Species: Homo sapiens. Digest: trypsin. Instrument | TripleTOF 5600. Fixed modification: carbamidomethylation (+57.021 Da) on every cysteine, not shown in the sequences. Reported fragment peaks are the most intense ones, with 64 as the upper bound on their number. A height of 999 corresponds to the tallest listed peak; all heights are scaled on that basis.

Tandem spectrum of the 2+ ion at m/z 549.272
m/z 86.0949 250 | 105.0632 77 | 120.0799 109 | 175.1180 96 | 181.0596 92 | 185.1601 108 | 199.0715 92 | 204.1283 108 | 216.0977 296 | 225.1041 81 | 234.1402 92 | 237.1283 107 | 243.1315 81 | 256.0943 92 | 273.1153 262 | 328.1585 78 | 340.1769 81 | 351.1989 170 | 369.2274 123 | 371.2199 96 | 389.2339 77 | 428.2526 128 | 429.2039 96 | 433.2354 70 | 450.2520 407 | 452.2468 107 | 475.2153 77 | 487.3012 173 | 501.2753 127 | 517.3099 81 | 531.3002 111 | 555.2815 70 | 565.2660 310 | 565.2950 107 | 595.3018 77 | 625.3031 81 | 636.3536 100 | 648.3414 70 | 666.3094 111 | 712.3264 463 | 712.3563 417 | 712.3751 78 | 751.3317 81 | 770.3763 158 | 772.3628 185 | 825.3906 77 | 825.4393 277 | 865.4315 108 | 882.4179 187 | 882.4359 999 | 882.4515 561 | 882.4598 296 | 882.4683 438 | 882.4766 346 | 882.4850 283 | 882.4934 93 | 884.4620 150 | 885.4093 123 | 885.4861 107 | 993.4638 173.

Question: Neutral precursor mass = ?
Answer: Neutral mass = 2 × (m/z − 1.00728) = 1096.529 Da.

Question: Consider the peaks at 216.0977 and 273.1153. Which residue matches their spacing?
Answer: The residue mass of glycine (G) is 57.0215, which matches the gap of 57.0176.

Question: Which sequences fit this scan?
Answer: SQGLFDQFR
Confidence: 98%

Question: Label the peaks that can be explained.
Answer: 175.1180 y1, 450.2520 y3, 565.2660 y4, 825.4393 y6, 882.4515 y7, 216.0977 b2, 273.1153 b3, 865.4315 y7-NH3, 993.4638 y8-NH3, 199.0715 b2-NH3, 256.0943 b3-NH3, 86.0949 Imm-L/I, 120.0799 Imm-F

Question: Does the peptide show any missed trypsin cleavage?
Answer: Zero missed sites.

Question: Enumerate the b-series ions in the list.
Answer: b2 and b3.

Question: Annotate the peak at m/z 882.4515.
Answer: You are looking at y7 at m/z 882.4515, which corresponds to the last 7 residues (GLFDQFR), charge 1+.